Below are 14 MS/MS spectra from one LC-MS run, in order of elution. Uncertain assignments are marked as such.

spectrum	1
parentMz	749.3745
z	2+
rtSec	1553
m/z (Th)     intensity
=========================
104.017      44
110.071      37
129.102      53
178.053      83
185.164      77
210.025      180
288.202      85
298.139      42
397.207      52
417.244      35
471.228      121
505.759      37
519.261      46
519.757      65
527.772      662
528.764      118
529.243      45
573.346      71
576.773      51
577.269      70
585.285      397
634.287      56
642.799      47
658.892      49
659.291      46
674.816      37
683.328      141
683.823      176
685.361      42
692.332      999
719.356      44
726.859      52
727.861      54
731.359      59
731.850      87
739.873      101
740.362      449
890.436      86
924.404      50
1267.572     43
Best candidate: VLDDTNHERERL isolated at M+1
Chance of being right: 99%
Cleavages seen: 7 of 11
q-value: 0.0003
Precursor neutral mass: 1496.734 Da (M+1 peak)
Residues whose order the peaks leave open: V1-L2, T5-E8
Peak assignments: 110.071 = immonium H; 185.164 = a2; 288.202 = y2; 417.244 = y3; 519.261 = y8-17(2+); 527.772 = y8(2+); 573.346 = y4; 576.773 = y9-17(2+); 577.269 = y9-17(2+) iso1; 585.285 = y9(2+); 634.287 = y10-17(2+); 642.799 = y10(2+); 674.816 = b11-17(2+); 683.328 = b11(2+); 683.823 = b11(2+) iso1; 685.361 = y5-17; 739.873 = prec-18(2+); 740.362 = prec-17(2+); 924.404 = b8; 1267.572 = y10-17

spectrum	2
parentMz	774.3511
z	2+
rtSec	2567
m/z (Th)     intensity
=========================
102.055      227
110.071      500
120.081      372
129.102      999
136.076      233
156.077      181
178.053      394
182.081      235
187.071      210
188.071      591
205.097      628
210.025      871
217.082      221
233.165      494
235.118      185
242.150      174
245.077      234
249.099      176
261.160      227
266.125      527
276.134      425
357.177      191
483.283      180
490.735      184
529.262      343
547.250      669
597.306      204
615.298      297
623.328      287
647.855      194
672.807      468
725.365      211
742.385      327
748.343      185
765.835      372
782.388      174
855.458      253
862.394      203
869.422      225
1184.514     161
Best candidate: HQPPPPAGSEEGSAW isolated at M+1
Chance of being right: 99%
Cleavages seen: 7 of 14
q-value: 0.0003
Precursor neutral mass: 1546.688 Da (M+1 peak)
Residues whose order the peaks leave open: H1-Q2, P3-A7, E10-G12
Peak assignments: 102.055 = immonium E; 110.071 = immonium H; 205.097 = y1; 249.099 = b2-17; 266.125 = b2; 276.134 = y2; 490.735 = b10-18(2+); 725.365 = b7; 782.388 = b8; 869.422 = b9; 1184.514 = b12

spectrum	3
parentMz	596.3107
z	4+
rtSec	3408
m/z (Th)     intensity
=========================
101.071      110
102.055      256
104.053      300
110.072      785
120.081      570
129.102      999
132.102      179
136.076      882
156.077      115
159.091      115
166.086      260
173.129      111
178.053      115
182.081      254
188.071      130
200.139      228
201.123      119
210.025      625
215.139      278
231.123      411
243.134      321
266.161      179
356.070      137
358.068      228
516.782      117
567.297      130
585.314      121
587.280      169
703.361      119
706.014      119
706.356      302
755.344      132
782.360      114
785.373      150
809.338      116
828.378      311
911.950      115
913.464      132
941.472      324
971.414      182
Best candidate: KHPNIVRLHDSISEEGHHYL isolated at M+1
Chance of being right: 60%
Alternative assignments: anything else, 40%
Precursor neutral mass: 2381.214 Da (M+1 peak)
Peak assignments: 102.055 = immonium E; 110.072 = immonium H; 132.102 = y1; 136.076 = immonium Y; 266.161 = b2; 706.014 = y18(3+); 755.344 = y6; 971.414 = y8

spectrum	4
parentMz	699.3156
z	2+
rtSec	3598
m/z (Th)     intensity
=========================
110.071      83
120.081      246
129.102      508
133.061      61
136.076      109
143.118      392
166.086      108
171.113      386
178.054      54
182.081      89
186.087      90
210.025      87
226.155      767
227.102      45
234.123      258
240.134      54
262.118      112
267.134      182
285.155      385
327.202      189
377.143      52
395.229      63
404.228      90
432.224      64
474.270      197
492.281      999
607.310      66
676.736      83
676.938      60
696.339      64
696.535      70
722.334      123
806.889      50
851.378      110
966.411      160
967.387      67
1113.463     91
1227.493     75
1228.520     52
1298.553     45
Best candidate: VANFDEN(deam)DPKTF
Chance of being right: 99%
Cleavages seen: 11 of 11
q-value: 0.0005
Precursor neutral mass: 1396.617 Da
Residues whose order the peaks leave open: none
Peak assignments: 120.081 = immonium F; 143.118 = a2; 166.086 = y1; 171.113 = b2; 186.087 = int(AN); 226.155 = int(PK); 234.123 = int(NF-28); 262.118 = int(NF); 267.134 = y2; 285.155 = b3; 327.202 = int(PKT); 377.143 = int(NFD); 395.229 = y3; 404.228 = a4; 432.224 = b4; 474.270 = y4-18; 492.281 = y4; 607.310 = y5; 722.334 = y6; 851.378 = y7; 966.411 = y8; 1113.463 = y9; 1298.553 = y11

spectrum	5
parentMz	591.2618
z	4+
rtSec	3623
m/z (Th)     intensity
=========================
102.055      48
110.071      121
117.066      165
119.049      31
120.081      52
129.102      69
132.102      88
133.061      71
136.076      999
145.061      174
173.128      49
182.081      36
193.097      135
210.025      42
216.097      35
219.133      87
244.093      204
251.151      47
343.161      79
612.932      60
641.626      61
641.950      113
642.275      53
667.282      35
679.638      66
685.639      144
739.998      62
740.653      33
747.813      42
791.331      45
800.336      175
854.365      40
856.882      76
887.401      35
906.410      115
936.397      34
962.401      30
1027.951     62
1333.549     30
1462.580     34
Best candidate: SGYDQVLHEDETTN(deam)RMHESL
Chance of being right: 85%
Alternative assignments: anything else, 15%
Cleavages seen: 9 of 19
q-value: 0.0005
Precursor neutral mass: 2361.018 Da
Residues whose order the peaks leave open: S1-G2, D4-Q5, H8-E9, D10-T13, N14-E18
Peak assignments: 102.055 = immonium E; 110.071 = immonium H; 117.066 = a2; 132.102 = y1; 136.076 = immonium Y; 145.061 = b2; 216.097 = int(DQ-28); 219.133 = y2; 244.093 = int(DQ); 251.151 = int(LH); 343.161 = int(DQV); 667.282 = y11(2+); 685.639 = y17(3+); 739.998 = y18(3+); 791.331 = y13-18(2+); 800.336 = y13(2+); 856.882 = y14(2+); 887.401 = y7; 906.410 = y15(2+); 1027.951 = y17(2+); 1333.549 = y11

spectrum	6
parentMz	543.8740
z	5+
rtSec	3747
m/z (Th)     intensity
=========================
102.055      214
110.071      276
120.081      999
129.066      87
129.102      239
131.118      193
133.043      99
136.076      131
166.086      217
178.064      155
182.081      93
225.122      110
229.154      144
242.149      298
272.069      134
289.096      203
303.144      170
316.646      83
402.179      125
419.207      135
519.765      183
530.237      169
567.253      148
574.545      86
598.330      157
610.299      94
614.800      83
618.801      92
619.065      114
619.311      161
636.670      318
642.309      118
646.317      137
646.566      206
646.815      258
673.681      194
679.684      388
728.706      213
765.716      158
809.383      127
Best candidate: IQC(cam)QFEDLNKRKDTKEIYTHF isolated at M+2
Chance of being right: 95%
Cleavages seen: 11 of 20
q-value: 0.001
Precursor neutral mass: 2714.334 Da (M+2 peak)
Residues whose order the peaks leave open: I1-Q2, L8-D13, T14-K15, E16-I17, Y18-T19
Peak assignments: 102.055 = immonium E; 110.071 = immonium H; 120.081 = immonium F; 133.043 = immonium C(cam); 136.076 = immonium Y; 166.086 = y1; 225.122 = b2-17; 242.149 = b2; 289.096 = int(QC(cam)); 303.144 = y2; 402.179 = b3; 519.765 = y8(2+); 530.237 = b4; 567.253 = y4; 598.330 = y14(3+); 636.670 = y15(3+); 679.684 = y16(3+); 728.706 = y17(3+); 809.383 = y6

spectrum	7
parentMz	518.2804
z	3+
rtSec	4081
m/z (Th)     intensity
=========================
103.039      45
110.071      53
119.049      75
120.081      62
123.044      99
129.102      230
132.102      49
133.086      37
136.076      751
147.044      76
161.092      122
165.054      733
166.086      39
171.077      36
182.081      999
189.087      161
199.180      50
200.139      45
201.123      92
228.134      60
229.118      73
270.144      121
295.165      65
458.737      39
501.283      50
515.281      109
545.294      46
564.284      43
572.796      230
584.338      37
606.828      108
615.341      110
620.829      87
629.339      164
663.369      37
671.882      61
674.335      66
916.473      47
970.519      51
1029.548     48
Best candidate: TSVKEEKNLDLLY isolated at M+1
Chance of being right: 99%
Cleavages seen: 8 of 12
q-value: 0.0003
Precursor neutral mass: 1551.819 Da (M+1 peak)
Residues whose order the peaks leave open: T1-S2, V3-E5, K7-N8
Peak assignments: 136.076 = immonium Y; 161.092 = a2; 171.077 = b2-18; 182.081 = y1; 189.087 = b2; 200.139 = int(NL-28); 201.123 = int(LD-28); 228.134 = int(NL); 229.118 = int(LD); 270.144 = b3-18; 295.165 = y2; 458.737 = b8(2+); 515.281 = b9(2+); 545.294 = b5; 564.284 = b10-17(2+); 572.796 = b10(2+); 620.829 = b11-17(2+); 629.339 = b11(2+); 674.335 = b6; 916.473 = b8; 1029.548 = b9

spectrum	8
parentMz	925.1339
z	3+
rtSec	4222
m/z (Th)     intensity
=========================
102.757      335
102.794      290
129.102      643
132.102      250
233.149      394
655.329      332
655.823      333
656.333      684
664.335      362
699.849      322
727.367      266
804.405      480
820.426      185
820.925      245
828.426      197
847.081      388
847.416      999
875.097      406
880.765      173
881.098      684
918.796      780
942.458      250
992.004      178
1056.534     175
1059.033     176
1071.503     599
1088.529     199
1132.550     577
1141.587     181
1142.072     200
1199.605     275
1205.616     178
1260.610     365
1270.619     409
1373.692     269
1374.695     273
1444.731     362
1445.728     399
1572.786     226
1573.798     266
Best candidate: RLAAEDATNEKQALQGEREGLEETL isolated at M+2
Chance of being right: 99%
Cleavages seen: 13 of 24
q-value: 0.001
Precursor neutral mass: 2772.380 Da (M+2 peak)
Residues whose order the peaks leave open: R1-D6, G16-E22
Peak assignments: 132.102 = y1; 233.149 = y2; 655.329 = b12-18(2+); 655.823 = b12-17(2+); 656.333 = b6; 664.335 = b12(2+); 699.849 = b13(2+); 727.367 = b7; 820.426 = b15(2+); 820.925 = b15(2+) iso1; 828.426 = b8; 918.796 = prec-17(3+); 942.458 = b9; 1071.503 = b10; 1132.550 = y10; 1199.605 = b11; 1205.616 = b22(2+); 1260.610 = y11; 1373.692 = y12; 1374.695 = y12 iso1; 1444.731 = y13; 1445.728 = y13 iso1; 1572.786 = y14; 1573.798 = y14 iso1

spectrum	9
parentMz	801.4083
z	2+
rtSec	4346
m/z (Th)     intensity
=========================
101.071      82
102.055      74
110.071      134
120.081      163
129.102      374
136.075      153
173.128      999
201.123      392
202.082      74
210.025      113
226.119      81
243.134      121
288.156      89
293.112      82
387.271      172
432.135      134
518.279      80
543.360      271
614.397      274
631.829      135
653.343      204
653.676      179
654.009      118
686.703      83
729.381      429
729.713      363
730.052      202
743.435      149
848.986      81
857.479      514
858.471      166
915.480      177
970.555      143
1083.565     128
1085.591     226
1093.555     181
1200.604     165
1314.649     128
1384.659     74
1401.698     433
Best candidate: TVSNN(deam)DINEAGVRVL
Chance of being right: 95%
Alternative assignments: TVSN(deam)NDINEAGVRVL, 5%
The doubt is over which residue is modified.
Cleavages seen: 10 of 14
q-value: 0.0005
Precursor neutral mass: 1600.802 Da
Residues whose order the peaks leave open: T1-V2, G11-V12, R13-L15
Peak assignments, taking the likeliest candidate: 102.055 = immonium E; 173.128 = a2; 201.123 = b2; 202.082 = int(SN); 288.156 = b3; 387.271 = y3; 432.135 = int(SNN(deam)D); 543.360 = y5; 614.397 = y6; 743.435 = y7; 857.479 = y8; 970.555 = y9; 1085.591 = y10; 1200.604 = y11; 1314.649 = y12; 1384.659 = y13-17; 1401.698 = y13

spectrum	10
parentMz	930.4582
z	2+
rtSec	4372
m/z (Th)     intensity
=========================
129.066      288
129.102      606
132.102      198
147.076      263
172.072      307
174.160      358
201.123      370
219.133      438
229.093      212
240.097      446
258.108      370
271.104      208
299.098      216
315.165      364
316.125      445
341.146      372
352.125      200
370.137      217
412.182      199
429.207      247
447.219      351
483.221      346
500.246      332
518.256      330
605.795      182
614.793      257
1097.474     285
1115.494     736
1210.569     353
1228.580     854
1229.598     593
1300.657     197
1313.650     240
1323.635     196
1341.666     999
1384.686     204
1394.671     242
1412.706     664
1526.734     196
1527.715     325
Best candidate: EQTEAAAREEILANGGSL isolated at M+1
Chance of being right: 90%
Cleavages seen: 8 of 17
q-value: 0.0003
Precursor neutral mass: 1858.902 Da (M+1 peak)
Residues whose order the peaks leave open: E1-Q2, T3-E10
Peak assignments: 132.102 = y1; 172.072 = int(NG); 201.123 = y2-18; 219.133 = y2; 229.093 = int(NGG); 240.097 = b2-18; 258.108 = b2; 315.165 = y4-18; 316.125 = int(NGGS); 341.146 = b3-18; 429.207 = y5-18; 447.219 = y5; 500.246 = y6-18; 518.256 = y6; 614.793 = b11(2+); 1097.474 = b10-18; 1115.494 = b10; 1210.569 = b11-18; 1228.580 = b11; 1341.666 = b12; 1412.706 = b13; 1526.734 = b14

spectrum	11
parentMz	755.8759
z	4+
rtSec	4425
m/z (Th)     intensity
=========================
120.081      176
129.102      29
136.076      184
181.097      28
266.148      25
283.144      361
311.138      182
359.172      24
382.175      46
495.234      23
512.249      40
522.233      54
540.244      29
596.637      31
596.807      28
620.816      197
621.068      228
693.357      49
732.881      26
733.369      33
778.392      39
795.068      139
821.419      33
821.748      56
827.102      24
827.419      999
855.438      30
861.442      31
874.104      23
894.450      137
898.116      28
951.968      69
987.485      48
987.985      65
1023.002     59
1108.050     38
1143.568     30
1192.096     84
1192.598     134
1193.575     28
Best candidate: FYAGTPPAGLAADSHVKIC(cam)QRAEGAERF isolated at M+1
Chance of being right: 90%
Cleavages seen: 10 of 27
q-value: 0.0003
Precursor neutral mass: 3019.474 Da (M+1 peak)
Residues whose order the peaks leave open: F1-Y2, G4-T5, G9-L10, S14-F28
Peak assignments: 120.081 = immonium F; 136.076 = immonium Y; 266.148 = int(PPA); 283.144 = a2; 311.138 = b2; 382.175 = b3; 512.249 = a5; 522.233 = b5-18; 540.244 = b5; 596.637 = y15(3+); 795.068 = y22(3+); 827.419 = y23(3+); 894.450 = y15(2+); 951.968 = y16(2+); 987.485 = y17(2+); 987.985 = y17(2+) iso1; 1023.002 = y18(2+); 1108.050 = y20(2+); 1143.568 = y21(2+); 1192.096 = y22(2+); 1192.598 = y22(2+) iso1

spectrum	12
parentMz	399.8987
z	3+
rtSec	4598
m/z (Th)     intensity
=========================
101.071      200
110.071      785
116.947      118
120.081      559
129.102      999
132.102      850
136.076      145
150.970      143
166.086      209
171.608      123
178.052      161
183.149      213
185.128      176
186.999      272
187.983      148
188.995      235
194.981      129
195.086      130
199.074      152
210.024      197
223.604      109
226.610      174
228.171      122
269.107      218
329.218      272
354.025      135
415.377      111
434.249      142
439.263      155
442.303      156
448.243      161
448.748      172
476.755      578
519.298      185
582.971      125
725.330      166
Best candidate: KVTLGQMHGLL isolated at M+1
Chance of being right: 99%
Cleavages seen: 7 of 10
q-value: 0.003
Precursor neutral mass: 1196.674 Da (M+1 peak)
Residues whose order the peaks leave open: K1-V2, G5-M7
Peak assignments: 101.071 = immonium Q; 110.071 = immonium H; 132.102 = y1; 228.171 = b2; 329.218 = b3; 439.263 = y4; 442.303 = b4; 448.243 = b8(2+); 448.748 = b8(2+) iso1; 476.755 = b9(2+)

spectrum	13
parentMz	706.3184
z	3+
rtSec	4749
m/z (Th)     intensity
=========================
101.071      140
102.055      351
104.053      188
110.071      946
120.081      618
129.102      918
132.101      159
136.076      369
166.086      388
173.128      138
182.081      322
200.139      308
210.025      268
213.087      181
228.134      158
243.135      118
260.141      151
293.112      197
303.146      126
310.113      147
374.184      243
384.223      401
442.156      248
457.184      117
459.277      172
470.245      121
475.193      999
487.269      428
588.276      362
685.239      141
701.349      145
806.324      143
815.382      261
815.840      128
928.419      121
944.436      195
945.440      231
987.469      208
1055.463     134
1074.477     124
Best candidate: MKNLPDNDNEENLIHGDF isolated at M+2
Chance of being right: 55%
Alternative assignments: MKNLPDNDNEEN(deam)LIHGDF isolated at M+1, 30%; MKNLPDNDN(deam)EENLIHGDF isolated at M+1, 10%
The 1 Da shift has two readings: isotope or deamidation.
Precursor neutral mass: 2115.933 Da (M+2 peak)
Peak assignments, taking the likeliest candidate: 102.055 = immonium E; 104.053 = immonium M; 110.071 = immonium H; 120.081 = immonium F; 166.086 = y1; 200.139 = int(NL-28); 213.087 = int(PD); 228.134 = int(NL); 260.141 = b2; 310.113 = int(HGD); 374.184 = b3; 442.156 = int(PDND); 457.184 = y4-18; 459.277 = a4; 470.245 = b4-17; 475.193 = y4; 487.269 = b4; 588.276 = y5; 685.239 = int(PDNDNE); 806.324 = y14-17(2+); 928.419 = b8; 944.436 = y8; 945.440 = y8 iso1; 1055.463 = y9-18

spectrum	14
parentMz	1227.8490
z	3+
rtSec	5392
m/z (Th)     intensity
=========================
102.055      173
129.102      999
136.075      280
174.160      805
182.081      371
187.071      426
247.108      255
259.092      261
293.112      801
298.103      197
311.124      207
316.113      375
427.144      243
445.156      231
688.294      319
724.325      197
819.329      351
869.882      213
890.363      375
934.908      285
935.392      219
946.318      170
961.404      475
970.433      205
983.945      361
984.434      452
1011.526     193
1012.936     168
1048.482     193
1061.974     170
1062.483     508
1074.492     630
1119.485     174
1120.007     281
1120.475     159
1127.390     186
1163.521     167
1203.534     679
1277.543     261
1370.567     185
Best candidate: SEAREDMAALEKDYEEVGVDSVEGEGEEEGEEY isolated at M+2
Chance of being right: 90%
Cleavages seen: 13 of 32
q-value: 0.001
Precursor neutral mass: 3680.525 Da (M+2 peak)
Residues whose order the peaks leave open: S1-D6, K12-E15, E16-V17, G18-V19, S21-E23, G24-E31
Peak assignments: 102.055 = immonium E; 136.075 = immonium Y; 182.081 = y1; 187.071 = int(EG); 259.092 = int(EE); 293.112 = y2-18; 298.103 = int(EGE-18); 311.124 = y2; 316.113 = int(EGE); 445.156 = int(EGEE); 688.294 = b6; 819.329 = b7; 869.882 = b15(2+); 890.363 = b8; 961.404 = b9; 983.945 = b17(2+); 1061.974 = b19(2+); 1062.483 = b19(2+) iso1; 1074.492 = b10; 1119.485 = b20(2+); 1127.390 = y10; 1203.534 = b11

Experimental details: Organism of origin: Homo sapiens. Sarkosyl-insoluble filaments were extracted from cortex of individuals with FTLD-TDP Type C and analysed by chymotryptic peptide mass spectrometry. The aim was to identify the proteins that make up the filaments, including ANXA11 together with TDP-43. Runs are STAGE-tip peptide fractions from two individuals. Conditions of this sample: material: prefrontal cortex, sarkosyl-insoluble filament extract; clinical group: FTLD-TDP type C; extract: sarkosyl-insoluble, chymotrypsin digest; fraction: 1. Digested with chymotrypsin. Acquisition details: instrument Q Exactive Plus, fragmentation HCD.